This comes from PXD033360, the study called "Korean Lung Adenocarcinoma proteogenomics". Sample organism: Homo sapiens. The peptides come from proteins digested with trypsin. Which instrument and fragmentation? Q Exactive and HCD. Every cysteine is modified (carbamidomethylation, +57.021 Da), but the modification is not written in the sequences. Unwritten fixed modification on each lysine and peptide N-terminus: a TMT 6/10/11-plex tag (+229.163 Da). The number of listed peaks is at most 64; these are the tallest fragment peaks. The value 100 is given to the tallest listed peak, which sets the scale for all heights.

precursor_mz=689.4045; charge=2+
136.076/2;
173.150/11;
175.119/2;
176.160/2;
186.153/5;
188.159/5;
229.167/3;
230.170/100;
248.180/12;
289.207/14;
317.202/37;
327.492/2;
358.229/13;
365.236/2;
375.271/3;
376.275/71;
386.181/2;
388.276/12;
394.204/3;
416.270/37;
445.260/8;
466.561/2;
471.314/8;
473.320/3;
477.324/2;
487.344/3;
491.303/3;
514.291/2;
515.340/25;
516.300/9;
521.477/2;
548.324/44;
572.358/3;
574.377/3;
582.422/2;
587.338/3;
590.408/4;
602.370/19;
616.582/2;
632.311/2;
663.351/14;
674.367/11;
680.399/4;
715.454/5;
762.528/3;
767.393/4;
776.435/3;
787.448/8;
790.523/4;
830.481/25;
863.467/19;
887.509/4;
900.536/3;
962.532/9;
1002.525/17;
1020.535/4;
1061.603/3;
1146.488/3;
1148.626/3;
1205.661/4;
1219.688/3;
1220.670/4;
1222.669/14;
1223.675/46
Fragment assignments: 376.275 is y1, 491.303 is y2, 548.324 is y3, 663.351 is y4, 776.435 is y5, 863.467 is y6, 962.532 is y7, 1061.603 is y8, 317.202 is b1, 416.270 is b2, 515.340 is b3, 602.370 is b4, 715.454 is b5, 830.481 is b6, 887.509 is b7, 1002.525 is b8, 289.207 is a1, 388.276 is a2, 487.344 is a3, 574.377 is a4, 680.399 is p-H2O++, 230.170 is tag ion
Leading candidate: SVVSLDGDK, firm
Precursor mass error: +2.0 ppm; From protein: Fatty acid-binding protein, brain (FABP7, O15540); Neutral mass: 1376.794 Da
Apparently also in the isolation window: SQAASILTK/2 at m/z 688.93, with 445.260 is b2, 477.324 is y2, 516.300 is b3, 587.338 is b4, 590.408 is y3, 674.367 is b5, 787.448 is b6, 790.523 is y5, 900.536 is b7